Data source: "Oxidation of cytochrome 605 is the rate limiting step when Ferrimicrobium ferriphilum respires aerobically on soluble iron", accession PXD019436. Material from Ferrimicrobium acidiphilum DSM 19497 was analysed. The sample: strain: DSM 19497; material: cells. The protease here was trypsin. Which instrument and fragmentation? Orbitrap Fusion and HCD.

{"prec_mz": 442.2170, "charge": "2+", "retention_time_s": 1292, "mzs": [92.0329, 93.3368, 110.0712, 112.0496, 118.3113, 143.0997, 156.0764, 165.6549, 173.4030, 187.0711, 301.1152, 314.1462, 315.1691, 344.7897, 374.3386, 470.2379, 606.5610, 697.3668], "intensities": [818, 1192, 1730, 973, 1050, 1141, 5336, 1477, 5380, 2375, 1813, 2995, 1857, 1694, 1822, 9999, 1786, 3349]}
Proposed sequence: ADGGIGVSAH
Estimated confidence: confident
Molecular formula: C36H58N12O14
Calculated monoisotopic mass: 882.4195 Da
Bonds covered: 5 of 9
Protein match: Cytochrome aa3 subunit 3 (FEAC_24980, A0A0D8FRA8)
Organism: Ferrimicrobium acidiphilum
Assignments: {"156.08": "y1", "314.15": "y3", "470.24": "y5", "697.37": "y8", "187.07": "b2", "301.12": "b4", "315.17": "int. GVSA", "110.07": "immonium H"}